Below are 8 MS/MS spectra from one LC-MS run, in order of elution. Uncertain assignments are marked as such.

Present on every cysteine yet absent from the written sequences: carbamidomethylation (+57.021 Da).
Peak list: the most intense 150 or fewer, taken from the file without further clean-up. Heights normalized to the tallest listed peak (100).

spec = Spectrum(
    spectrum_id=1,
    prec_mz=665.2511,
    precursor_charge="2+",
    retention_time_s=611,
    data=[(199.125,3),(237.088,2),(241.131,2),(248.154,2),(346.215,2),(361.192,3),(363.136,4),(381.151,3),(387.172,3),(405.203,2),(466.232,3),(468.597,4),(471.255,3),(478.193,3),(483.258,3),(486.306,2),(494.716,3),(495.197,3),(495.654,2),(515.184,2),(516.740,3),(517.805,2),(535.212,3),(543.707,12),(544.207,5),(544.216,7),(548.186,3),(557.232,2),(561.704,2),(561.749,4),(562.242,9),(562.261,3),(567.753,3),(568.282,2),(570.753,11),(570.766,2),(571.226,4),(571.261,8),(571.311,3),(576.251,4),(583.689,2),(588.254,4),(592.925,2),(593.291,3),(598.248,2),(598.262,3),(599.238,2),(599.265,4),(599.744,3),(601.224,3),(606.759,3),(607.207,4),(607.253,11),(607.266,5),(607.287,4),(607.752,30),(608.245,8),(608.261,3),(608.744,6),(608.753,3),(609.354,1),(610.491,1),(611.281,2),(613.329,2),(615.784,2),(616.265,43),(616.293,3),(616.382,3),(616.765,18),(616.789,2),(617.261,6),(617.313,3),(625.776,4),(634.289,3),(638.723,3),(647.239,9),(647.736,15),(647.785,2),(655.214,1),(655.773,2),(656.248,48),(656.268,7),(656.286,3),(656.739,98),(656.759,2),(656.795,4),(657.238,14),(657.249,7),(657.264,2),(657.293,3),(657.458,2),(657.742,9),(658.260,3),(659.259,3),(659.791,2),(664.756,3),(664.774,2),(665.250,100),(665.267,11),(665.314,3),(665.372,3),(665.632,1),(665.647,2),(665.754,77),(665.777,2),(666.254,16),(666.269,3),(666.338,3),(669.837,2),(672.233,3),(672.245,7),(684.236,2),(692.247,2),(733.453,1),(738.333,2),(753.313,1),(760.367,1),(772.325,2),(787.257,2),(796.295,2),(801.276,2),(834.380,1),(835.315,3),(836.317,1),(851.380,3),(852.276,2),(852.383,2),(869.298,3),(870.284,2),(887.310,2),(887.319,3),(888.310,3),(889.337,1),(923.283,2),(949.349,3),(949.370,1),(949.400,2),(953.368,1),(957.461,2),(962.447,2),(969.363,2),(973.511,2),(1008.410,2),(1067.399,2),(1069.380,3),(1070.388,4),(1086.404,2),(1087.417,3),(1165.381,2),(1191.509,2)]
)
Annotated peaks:
672.245	y5
835.315	y6
949.349	y7
1086.404	y8
543.707	y8 2+
601.224	y9 2+
381.151	b3
495.197	b4
658.260	b5
655.214	y5-NH3
851.380	y7-H3PO4
1069.380	y8-NH3
494.716	y8-H3PO4 2+
363.136	b3-H2O
801.276	b6-NH3
887.310	b7-H3PO4
1165.381	b9-H2O
583.689	b9-NH3 2+
616.265	p-H3PO4 2+
656.248	p-H2O 2+
656.739	p-NH3 2+
665.250	p 2+
544.207	y8 2+ M+1
616.765	p-H3PO4 2+ M+1
657.238	p-NH3 2+ M+1
836.317	y6 M+1
852.383	y7-H3PO4 M+1
Best candidate: QDHNYCS[Phospho]PTK
Match probability: 60%
Close rivals: QDHNYCSPT[Phospho]K (prob. 40%)
Protein match: SUMO-specific isopeptidase USPL1 (USPL1, Q5W0Q7)
Species: Homo sapiens

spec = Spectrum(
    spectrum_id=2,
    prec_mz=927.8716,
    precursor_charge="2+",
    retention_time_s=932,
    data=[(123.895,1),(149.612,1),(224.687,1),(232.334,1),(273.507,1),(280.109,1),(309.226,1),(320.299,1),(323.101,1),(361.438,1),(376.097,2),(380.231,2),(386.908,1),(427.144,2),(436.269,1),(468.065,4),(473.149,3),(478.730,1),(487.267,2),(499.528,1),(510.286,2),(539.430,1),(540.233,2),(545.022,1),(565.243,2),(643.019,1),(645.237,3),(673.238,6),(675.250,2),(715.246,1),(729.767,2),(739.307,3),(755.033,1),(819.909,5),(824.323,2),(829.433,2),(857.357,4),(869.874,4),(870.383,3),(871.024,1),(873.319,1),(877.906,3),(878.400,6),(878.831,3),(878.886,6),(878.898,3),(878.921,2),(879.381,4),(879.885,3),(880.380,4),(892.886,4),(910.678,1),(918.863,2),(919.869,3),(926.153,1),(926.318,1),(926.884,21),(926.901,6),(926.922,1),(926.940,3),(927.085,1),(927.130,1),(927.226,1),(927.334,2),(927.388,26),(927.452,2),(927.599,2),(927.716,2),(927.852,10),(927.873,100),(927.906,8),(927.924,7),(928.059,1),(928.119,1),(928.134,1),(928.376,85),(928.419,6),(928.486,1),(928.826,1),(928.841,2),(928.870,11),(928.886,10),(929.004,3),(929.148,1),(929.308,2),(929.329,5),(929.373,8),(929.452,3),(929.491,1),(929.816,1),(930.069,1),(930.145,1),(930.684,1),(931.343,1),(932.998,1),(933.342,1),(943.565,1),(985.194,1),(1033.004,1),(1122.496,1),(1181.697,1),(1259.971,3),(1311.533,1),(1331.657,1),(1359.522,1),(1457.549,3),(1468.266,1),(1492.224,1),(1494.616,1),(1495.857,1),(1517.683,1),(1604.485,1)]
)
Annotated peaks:
565.243	y5
739.307	y7
1311.533	y13
376.097	b3
473.149	b4
673.238	b6
380.231	y4-H2O
478.730	y10-H3PO4 2+
1359.522	b14-H3PO4
645.237	a6
878.886	p-H3PO4 2+
918.863	p-H2O 2+
927.873	p 2+
879.381	p-H3PO4 2+ M+1
879.885	p-H3PO4 2+ M+2
880.380	p-H3PO4 2+ M+3
Best candidate: AHS[Phospho]PAEGASVESSS[Phospho]PGPK
Match probability: 75%
Close rivals: n/a

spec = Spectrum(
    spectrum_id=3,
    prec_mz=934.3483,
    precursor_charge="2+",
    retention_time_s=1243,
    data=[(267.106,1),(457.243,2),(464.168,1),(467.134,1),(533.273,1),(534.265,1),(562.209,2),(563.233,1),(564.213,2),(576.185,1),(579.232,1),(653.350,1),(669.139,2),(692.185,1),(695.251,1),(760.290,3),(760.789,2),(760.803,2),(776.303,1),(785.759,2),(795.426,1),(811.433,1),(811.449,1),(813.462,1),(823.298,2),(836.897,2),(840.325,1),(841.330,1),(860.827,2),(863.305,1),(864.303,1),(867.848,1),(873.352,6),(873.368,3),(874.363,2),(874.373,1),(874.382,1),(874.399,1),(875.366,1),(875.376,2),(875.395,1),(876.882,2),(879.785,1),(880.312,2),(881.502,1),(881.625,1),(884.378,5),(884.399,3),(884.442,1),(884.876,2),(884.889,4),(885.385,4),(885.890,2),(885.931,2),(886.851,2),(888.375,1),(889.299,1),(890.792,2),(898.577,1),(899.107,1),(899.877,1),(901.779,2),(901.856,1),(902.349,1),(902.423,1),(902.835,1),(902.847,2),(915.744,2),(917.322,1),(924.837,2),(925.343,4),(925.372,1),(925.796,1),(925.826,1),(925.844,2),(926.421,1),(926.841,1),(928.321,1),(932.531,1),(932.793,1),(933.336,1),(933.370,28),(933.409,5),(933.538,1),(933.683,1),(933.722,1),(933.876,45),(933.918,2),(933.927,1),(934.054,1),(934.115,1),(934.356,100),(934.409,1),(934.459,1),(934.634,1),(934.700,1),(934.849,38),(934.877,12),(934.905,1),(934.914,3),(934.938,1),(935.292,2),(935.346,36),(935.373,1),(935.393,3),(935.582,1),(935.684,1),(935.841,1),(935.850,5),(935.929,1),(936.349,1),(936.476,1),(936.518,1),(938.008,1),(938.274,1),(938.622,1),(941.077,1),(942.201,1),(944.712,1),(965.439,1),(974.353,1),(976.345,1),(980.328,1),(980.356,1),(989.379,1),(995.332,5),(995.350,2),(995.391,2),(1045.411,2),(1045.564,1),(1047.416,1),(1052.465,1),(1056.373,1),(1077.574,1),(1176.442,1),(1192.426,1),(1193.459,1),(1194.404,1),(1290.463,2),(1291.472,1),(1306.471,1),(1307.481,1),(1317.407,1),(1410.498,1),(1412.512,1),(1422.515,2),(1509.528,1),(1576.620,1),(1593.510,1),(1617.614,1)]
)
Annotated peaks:
533.273	y6
776.303	y7
873.352	y8
1045.411	y10
1192.426	y11
1306.471	y12
840.325	y17 2+
562.209	b7
823.298	b9
880.312	b10
995.332	b11
1593.510	b17
1317.407	b13-H2O
902.349	p-CH4SO 2+
925.343	p-H2O 2+
925.826	p-NH3 2+
902.847	p-CH4SO 2+ M+1
1307.481	y12 M+1
Best candidate: MGGGGAMNM[Oxidation]GDPY[Phospho]GSGGQK
Match probability: 60%
Close rivals: MGGGGAM[Oxidation]NMGDPY[Phospho]GSGGQK (prob. 35%)
Protein match: Splicing factor, proline- and glutamine-rich (SFPQ, P23246)
Species: Homo sapiens

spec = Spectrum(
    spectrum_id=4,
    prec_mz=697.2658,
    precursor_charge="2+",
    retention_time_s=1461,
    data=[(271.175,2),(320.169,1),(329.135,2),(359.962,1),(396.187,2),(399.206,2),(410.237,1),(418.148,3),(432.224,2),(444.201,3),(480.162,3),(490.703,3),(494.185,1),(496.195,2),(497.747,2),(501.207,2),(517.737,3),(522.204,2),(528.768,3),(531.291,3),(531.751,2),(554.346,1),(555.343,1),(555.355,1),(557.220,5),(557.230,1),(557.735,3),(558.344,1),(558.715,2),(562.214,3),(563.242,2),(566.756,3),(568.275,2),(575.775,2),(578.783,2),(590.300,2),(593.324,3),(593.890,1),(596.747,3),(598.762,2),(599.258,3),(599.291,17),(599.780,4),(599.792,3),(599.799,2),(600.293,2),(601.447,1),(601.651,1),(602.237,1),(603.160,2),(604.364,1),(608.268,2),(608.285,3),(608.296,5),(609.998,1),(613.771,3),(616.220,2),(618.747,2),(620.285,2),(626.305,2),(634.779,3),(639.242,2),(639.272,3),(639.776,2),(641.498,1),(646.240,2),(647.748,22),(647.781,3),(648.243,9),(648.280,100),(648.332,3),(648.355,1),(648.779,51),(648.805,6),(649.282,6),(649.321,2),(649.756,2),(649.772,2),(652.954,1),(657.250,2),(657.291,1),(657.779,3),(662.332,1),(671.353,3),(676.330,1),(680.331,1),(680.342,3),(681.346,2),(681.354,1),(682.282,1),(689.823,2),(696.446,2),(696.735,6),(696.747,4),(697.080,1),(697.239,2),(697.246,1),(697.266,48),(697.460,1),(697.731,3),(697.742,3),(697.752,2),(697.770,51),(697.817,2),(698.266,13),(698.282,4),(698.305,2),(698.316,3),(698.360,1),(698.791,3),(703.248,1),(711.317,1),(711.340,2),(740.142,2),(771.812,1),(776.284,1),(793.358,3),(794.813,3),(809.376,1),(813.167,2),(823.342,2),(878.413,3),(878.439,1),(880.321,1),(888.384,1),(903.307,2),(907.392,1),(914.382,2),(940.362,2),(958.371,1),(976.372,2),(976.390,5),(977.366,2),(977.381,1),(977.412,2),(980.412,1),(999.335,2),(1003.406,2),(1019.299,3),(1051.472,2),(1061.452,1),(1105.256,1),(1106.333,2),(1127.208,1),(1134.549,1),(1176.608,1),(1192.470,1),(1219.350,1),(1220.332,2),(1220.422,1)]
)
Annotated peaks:
680.342	y6
809.376	y7
976.372	y8
557.220	y9 2+
613.771	y10 2+
418.148	b3
1019.299	b8
1106.333	b9
271.175	y2-NH3
662.332	y6-H2O
396.187	y7-H2O 2+
878.413	y8-H3PO4
958.371	y8-H2O
320.169	b3-H3PO4
616.220	b5-H3PO4
703.248	b6-H3PO4
648.280	p-H3PO4 2+
697.266	p 2+
648.779	p-H3PO4 2+ M+1
649.282	p-H3PO4 2+ M+2
681.346	y6 M+1
977.381	y8 M+1
Best candidate: S[Phospho]LHS[Phospho]ESSMSLR
Match probability: 90%
Close rivals: n/a
Mass error: +1.8 ppm
Protein match: E3 ubiquitin-protein ligase TRAF7 (TRAF7, Q6Q0C0)
Species: Homo sapiens

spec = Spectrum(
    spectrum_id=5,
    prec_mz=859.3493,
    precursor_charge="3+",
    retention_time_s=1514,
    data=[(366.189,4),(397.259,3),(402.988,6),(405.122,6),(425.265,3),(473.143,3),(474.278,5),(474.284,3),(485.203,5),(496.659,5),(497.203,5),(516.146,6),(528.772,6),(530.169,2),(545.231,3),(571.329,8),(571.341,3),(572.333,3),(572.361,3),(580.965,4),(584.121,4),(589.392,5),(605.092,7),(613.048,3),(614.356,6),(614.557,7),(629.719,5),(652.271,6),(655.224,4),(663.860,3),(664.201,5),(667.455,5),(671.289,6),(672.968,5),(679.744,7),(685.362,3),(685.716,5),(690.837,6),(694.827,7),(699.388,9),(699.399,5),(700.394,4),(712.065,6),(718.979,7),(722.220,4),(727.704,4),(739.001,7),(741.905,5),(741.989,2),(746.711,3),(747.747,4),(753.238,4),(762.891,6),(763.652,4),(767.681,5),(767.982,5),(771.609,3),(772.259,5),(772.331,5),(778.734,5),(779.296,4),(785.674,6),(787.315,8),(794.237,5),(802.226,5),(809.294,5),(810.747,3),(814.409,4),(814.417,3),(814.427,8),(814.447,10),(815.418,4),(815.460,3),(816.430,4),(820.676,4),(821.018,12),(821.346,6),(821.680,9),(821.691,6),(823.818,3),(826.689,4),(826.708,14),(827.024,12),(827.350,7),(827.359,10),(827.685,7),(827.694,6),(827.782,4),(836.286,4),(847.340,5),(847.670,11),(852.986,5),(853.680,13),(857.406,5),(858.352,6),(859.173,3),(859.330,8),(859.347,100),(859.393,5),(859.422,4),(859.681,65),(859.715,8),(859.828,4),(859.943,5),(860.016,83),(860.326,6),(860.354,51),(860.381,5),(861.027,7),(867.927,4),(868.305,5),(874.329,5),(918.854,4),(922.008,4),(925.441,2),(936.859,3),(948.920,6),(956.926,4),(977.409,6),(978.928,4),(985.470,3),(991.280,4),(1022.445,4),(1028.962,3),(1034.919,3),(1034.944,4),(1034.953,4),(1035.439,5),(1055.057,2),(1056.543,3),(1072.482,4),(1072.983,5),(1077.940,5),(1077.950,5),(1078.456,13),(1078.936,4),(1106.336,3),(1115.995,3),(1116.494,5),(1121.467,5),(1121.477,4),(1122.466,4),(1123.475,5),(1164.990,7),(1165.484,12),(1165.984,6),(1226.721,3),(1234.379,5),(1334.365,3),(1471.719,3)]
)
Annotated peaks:
474.278	y5
571.329	y6
699.388	y8
814.409	y9
1056.543	y11
528.772	y11 2+
977.409	y20 2+
1077.950	y23 2+
1121.467	y24 2+
1164.990	y25 2+
991.280	b11
956.926	y21-H3PO4 2+
1028.962	y23-H3PO4 2+
1072.482	y24-H3PO4 2+
1115.995	y25-H3PO4 2+
836.286	b10-H3PO4
826.689	p-H3PO4 3+
853.680	p-NH3 3+
859.347	p 3+
572.333	y6 M+1
700.394	y8 M+1
827.024	p-H3PO4 3+ M+1
827.359	p-H3PO4 3+ M+2
827.694	p-H3PO4 3+ M+3
859.681	p 3+ M+1
1072.983	y24-H3PO4 2+ M+1
1116.494	y25-H3PO4 2+ M+1
1165.484	y25 2+ M+1
1165.984	y25 2+ M+2
Best candidate: CSSSSGGGS[Phospho]SGDEDGLELDGAPGGGKR
Match probability: 60%
Close rivals: CSSSSGGGSS[Phospho]GDEDGLELDGAPGGGKR (prob. 35%)
Protein match: Protein RCC2 (RCC2, Q9P258)
Species: Homo sapiens

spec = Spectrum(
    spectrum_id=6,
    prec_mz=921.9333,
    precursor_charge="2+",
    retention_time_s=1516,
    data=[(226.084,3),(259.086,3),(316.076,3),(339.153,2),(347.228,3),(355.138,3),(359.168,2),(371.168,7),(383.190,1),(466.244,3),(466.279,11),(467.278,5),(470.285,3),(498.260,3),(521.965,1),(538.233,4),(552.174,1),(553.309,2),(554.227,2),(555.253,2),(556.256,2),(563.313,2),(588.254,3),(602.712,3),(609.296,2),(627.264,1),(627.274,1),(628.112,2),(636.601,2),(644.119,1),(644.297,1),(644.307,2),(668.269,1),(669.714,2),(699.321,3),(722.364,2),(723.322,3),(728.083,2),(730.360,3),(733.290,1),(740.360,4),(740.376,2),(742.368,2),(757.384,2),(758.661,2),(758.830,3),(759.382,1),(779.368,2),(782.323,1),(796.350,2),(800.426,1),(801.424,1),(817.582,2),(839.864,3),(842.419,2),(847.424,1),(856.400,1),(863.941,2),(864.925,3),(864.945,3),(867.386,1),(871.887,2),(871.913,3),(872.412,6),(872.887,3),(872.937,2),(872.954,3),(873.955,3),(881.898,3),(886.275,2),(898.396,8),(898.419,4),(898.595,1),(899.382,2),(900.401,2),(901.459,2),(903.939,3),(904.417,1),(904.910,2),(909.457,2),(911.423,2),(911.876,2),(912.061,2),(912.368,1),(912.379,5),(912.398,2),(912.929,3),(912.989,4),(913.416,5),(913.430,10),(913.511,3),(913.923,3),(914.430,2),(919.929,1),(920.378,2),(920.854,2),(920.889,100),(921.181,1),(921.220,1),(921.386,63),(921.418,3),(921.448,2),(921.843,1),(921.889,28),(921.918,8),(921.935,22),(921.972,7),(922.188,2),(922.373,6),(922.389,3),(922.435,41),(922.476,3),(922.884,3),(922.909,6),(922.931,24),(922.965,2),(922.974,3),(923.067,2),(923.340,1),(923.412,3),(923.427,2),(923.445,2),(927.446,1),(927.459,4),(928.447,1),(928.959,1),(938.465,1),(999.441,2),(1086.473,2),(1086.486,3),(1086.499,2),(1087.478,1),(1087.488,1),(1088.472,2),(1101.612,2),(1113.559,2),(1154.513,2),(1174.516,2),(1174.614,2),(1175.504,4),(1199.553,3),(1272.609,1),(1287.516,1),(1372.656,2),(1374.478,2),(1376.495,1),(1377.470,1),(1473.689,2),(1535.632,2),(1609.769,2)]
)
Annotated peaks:
347.228	y3
563.313	y5
898.396	y8
999.441	y9
1086.473	y10
1199.553	y11
371.168	b3
644.307	b6
757.384	b7
1113.559	b11
800.426	y8-H3PO4
901.459	y9-H3PO4
226.084	b2-NH3
555.253	b5-H2O
627.274	b6-NH3
740.360	b7-NH3
927.459	b9-H2O
928.447	b9-NH3
872.937	p-H3PO4 2+
912.929	p-H2O 2+
913.416	p-NH3 2+
921.935	p 2+
552.174	int. PAS[Phospho]SE
801.424	y8-H3PO4 M+1
913.923	p-NH3 2+ M+1
914.430	p-NH3 2+ M+2
1087.478	y10 M+1
Best candidate: QNQTTAISTPAS[Phospho]SEISK
Match probability: 70%
Close rivals: QNQTTAISTPASS[Phospho]EISK (prob. 15%); QNQTTAISTPASSEIS[Phospho]K (prob. 10%)
Protein match: E3 SUMO-protein ligase RanBP2 (RANBP2, P49792)
Species: Homo sapiens

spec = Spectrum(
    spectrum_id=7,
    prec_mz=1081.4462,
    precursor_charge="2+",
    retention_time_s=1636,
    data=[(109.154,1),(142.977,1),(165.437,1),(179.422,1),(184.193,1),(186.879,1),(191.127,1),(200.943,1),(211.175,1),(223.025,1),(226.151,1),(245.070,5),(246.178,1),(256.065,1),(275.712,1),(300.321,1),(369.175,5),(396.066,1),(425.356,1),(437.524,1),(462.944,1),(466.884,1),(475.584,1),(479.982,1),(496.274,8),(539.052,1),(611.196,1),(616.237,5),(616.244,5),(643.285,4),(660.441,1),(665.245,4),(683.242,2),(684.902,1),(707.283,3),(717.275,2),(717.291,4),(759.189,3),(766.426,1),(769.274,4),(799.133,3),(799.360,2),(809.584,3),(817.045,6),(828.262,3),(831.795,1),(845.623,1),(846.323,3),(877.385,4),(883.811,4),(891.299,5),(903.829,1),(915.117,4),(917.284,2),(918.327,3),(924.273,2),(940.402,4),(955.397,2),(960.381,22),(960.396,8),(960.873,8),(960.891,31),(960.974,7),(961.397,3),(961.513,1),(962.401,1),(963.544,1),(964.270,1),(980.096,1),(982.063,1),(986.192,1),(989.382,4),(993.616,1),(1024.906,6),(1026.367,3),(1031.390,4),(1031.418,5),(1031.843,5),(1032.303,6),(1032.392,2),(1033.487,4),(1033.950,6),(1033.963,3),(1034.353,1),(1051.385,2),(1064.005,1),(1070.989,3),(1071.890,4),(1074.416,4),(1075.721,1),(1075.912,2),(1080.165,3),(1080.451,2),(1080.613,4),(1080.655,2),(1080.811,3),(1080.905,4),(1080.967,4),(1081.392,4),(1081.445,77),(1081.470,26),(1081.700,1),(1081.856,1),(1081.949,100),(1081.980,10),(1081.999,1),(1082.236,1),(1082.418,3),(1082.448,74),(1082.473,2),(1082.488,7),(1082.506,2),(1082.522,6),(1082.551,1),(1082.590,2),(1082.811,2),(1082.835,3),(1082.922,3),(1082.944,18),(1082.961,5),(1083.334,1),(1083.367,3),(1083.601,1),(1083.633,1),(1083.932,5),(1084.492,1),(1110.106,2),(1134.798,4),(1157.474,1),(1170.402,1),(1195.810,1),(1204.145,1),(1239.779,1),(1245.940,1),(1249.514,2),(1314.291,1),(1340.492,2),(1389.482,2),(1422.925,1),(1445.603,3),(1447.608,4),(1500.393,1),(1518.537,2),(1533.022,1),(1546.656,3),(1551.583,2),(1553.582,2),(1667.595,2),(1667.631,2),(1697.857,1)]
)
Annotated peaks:
616.237	y4
717.291	y5
846.323	y6
960.381	y7
1551.583	y12
1024.906	y17 2+
496.274	b5
1445.603	b13
1546.656	b14
1081.445	p 2+
Best candidate: IEPGVDPDDTYNETPY[Phospho]EK
Match probability: 90%
Close rivals: n/a
Mass error: +0.1 ppm
Protein match: Aminopeptidase B (RNPEP, Q9H4A4)
Species: Homo sapiens

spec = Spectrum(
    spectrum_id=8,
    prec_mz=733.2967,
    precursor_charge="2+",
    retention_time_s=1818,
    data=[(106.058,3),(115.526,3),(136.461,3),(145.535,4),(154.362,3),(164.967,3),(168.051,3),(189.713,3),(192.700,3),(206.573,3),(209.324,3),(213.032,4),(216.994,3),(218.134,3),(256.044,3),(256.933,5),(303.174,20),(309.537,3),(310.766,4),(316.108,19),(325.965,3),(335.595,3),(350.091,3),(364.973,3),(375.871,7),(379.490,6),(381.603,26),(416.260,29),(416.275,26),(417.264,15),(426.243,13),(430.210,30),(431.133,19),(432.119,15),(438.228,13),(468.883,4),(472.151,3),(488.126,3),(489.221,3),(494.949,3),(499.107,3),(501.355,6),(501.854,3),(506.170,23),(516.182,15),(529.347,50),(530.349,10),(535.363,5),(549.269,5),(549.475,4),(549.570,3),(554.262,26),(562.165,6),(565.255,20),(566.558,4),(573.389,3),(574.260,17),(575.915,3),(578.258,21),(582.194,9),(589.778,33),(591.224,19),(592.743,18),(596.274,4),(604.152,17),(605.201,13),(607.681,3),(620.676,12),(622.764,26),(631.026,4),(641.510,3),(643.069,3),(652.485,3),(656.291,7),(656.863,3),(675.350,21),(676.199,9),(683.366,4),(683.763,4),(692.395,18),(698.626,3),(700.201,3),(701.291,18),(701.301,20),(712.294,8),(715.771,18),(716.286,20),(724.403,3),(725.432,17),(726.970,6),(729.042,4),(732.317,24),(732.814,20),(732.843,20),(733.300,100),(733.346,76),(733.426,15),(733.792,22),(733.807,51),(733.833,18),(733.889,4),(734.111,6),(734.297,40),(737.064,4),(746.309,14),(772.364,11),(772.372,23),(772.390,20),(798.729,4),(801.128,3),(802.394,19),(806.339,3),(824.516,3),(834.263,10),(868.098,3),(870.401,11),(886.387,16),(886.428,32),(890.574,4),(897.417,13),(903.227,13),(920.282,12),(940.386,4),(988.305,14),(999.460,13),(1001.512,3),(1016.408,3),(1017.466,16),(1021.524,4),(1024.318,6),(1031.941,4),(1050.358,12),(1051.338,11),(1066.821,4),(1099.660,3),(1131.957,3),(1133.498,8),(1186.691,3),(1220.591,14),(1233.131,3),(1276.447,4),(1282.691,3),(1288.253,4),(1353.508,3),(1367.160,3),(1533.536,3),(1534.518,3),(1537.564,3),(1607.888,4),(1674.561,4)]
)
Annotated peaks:
303.174	y2
416.260	y3
529.347	y4
772.372	y5
886.428	y6
1017.466	y7
562.165	b5-H2O
676.199	b6-H2O
701.301	p-CH4SO 2+
733.300	p 2+
417.264	y3 M+1
530.349	y4 M+1
Best candidate: EGM[Oxidation]DMNY[Phospho]IIQR
Match probability: 85%
Close rivals: EGMDM[Oxidation]NY[Phospho]IIQR (prob. 10%)
Mass error: +0.7 ppm
Protein match: SAP30-binding protein (SAP30BP, Q9UHR5)
Species: Homo sapiens

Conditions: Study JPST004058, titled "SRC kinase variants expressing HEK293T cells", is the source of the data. The biological source of the sample is Homo sapiens. Digestion protease: trypsin.